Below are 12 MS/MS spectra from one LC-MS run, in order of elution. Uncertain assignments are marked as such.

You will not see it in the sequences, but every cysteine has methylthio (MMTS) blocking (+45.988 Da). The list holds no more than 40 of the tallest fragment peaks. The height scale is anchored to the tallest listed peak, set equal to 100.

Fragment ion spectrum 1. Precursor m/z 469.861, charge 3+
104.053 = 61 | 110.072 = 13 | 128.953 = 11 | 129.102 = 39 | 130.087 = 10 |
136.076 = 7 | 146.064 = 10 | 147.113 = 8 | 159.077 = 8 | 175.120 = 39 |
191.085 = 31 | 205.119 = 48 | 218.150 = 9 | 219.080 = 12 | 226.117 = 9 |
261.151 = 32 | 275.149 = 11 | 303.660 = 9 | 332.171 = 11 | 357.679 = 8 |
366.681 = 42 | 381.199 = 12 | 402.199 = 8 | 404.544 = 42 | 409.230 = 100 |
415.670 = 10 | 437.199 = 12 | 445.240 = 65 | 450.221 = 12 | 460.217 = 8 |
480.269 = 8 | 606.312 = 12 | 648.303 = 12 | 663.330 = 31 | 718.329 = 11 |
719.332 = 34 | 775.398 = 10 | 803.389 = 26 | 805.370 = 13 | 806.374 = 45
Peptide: unidentified
Neutral mass: 1406.561 Da

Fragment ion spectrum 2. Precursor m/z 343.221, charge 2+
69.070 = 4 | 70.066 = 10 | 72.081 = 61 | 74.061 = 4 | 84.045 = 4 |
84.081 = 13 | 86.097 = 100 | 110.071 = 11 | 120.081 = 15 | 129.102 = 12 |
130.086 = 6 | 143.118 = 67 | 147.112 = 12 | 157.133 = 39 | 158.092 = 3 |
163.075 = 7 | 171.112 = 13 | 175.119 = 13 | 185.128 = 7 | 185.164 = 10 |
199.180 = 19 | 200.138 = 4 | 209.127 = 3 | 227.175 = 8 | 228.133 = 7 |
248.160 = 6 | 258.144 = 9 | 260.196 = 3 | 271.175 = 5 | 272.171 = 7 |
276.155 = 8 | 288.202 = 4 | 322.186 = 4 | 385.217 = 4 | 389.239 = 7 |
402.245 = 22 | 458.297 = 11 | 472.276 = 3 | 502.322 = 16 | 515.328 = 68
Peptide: no reliable match
Neutral mass: 684.427 Da

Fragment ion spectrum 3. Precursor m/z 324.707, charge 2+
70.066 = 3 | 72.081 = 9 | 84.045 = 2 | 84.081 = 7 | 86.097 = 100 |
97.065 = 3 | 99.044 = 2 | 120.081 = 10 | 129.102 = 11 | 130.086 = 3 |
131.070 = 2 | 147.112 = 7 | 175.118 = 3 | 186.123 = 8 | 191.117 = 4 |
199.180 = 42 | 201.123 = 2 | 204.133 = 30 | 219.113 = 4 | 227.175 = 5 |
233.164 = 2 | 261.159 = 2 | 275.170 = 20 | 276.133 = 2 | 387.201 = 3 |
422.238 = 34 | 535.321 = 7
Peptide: none found
Neutral mass: 647.399 Da

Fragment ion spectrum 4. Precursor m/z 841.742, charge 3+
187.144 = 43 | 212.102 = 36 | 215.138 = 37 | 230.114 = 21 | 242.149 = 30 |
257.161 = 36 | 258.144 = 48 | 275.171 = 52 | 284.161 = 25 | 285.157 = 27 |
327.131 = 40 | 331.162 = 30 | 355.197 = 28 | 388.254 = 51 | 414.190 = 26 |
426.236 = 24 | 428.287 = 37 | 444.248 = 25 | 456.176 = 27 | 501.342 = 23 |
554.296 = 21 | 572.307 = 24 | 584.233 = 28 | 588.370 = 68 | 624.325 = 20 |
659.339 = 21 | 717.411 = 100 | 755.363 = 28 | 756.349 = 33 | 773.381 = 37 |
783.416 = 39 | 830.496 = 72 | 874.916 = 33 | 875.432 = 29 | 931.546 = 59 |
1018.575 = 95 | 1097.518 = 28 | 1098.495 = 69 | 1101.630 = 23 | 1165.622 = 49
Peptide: not identified
Neutral mass: 2522.204 Da

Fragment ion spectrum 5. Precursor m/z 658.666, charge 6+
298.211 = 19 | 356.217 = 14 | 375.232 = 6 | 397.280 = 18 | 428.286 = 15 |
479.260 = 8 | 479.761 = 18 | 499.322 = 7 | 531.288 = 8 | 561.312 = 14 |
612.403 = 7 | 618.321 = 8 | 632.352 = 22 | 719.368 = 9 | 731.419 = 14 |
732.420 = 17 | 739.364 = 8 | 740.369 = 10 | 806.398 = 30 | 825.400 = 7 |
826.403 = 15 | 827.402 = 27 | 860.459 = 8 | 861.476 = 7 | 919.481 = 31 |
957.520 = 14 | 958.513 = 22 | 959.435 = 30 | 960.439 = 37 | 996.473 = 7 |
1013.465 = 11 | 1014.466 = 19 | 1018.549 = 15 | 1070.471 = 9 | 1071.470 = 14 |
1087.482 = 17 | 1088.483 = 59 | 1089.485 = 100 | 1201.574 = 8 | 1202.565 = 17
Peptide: none found
Neutral mass: 3945.952 Da
Some peaks fit a peptide that may have been co-isolated: EKDHVEGFAPEVAWVTR/3 at m/z 657.33, with y3 375.23, y4 561.31, y5 632.35, y6 731.42, y7 860.46, y8 957.52, b9 1013.47

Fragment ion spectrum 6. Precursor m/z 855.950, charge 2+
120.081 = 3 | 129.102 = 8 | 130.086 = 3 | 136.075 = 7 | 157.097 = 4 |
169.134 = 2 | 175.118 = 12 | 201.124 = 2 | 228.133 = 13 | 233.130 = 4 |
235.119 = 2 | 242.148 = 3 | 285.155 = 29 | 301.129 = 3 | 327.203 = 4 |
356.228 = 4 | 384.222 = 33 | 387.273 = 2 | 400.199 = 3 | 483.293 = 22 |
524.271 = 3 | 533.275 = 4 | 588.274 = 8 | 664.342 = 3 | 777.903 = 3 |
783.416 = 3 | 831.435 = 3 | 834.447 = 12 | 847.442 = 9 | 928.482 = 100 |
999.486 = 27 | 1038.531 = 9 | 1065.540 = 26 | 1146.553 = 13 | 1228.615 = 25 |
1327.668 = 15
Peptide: no confident match
Neutral mass: 1709.885 Da

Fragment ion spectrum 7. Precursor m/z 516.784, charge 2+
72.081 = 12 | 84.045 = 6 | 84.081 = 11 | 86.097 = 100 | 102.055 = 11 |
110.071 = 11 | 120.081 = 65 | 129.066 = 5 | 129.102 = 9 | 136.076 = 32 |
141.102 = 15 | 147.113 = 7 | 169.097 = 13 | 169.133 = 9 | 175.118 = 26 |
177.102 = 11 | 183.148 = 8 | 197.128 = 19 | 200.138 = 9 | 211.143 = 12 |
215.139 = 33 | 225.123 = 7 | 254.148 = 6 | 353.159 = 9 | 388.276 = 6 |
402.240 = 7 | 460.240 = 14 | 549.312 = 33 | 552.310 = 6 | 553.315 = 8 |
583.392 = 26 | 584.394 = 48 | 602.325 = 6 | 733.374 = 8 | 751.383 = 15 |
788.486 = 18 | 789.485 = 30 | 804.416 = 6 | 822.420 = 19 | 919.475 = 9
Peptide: unassigned
Neutral mass: 1031.553 Da

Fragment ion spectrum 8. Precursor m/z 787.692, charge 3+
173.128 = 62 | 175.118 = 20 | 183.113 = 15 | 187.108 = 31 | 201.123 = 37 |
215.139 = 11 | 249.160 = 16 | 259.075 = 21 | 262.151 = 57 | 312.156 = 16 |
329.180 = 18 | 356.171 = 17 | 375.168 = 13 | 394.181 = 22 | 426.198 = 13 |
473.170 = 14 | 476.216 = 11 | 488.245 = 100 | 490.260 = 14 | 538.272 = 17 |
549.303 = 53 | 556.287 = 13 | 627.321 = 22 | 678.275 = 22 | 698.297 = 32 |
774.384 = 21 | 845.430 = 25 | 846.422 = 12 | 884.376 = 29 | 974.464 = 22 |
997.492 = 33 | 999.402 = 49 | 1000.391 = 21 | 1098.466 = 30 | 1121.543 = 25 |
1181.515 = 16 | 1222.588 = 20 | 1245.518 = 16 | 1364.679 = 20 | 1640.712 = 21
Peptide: not identified
Neutral mass: 2360.054 Da

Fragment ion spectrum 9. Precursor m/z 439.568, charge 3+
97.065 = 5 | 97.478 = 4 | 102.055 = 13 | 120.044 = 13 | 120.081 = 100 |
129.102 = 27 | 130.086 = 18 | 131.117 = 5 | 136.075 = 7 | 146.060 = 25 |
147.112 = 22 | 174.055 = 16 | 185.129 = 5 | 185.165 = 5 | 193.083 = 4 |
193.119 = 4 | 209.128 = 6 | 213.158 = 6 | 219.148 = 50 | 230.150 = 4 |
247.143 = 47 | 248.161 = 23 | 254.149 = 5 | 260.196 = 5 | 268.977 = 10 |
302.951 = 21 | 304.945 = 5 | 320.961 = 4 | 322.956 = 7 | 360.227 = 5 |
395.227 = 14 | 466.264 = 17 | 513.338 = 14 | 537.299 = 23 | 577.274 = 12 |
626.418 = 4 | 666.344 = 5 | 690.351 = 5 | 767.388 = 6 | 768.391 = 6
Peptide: not identified
Neutral mass: 1315.682 Da

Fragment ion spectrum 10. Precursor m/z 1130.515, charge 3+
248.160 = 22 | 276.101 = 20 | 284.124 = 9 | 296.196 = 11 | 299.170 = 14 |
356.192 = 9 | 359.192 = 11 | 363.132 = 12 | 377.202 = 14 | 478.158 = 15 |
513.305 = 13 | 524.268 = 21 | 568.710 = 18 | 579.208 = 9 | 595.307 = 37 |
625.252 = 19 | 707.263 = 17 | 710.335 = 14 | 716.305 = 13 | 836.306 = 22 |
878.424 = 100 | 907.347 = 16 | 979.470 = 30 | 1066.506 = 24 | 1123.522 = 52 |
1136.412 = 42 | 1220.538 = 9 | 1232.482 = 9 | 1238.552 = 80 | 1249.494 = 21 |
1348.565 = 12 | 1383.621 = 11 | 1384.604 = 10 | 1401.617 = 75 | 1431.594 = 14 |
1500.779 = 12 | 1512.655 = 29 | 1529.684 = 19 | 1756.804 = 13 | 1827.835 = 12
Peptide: no reliable match
Neutral mass: 3388.523 Da

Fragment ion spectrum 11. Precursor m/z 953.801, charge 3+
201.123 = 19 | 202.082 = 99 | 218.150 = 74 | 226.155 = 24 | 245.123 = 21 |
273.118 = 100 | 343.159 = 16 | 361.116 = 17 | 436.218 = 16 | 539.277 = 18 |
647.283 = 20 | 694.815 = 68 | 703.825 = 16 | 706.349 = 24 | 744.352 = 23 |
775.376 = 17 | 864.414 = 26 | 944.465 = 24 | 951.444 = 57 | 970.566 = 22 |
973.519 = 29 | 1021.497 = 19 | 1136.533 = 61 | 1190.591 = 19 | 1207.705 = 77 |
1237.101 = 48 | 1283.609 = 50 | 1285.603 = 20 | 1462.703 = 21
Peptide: unassigned
Neutral mass: 2858.381 Da

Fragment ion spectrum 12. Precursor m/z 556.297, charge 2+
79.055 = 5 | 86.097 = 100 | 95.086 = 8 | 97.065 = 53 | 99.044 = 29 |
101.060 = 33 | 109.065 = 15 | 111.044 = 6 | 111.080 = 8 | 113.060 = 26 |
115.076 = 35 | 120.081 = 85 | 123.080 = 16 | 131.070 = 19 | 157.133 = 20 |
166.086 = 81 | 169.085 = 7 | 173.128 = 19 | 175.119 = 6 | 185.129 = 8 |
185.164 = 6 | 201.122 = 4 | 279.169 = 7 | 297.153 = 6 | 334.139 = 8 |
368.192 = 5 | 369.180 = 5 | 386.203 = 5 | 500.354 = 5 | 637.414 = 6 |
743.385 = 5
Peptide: unidentified
Neutral mass: 1110.579 Da

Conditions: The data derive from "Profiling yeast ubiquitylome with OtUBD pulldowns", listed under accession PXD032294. The sample derives from Saccharomyces cerevisiae. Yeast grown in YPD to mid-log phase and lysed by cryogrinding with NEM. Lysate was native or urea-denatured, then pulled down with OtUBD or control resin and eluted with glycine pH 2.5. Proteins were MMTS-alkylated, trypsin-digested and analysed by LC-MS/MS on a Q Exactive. Experimental condition: material: whole cell lysate, affinity pulldown eluate; medium: YPD; time: mid-exponential phase. Peptides were generated by digestion with trypsin. Instrument = Q Exactive.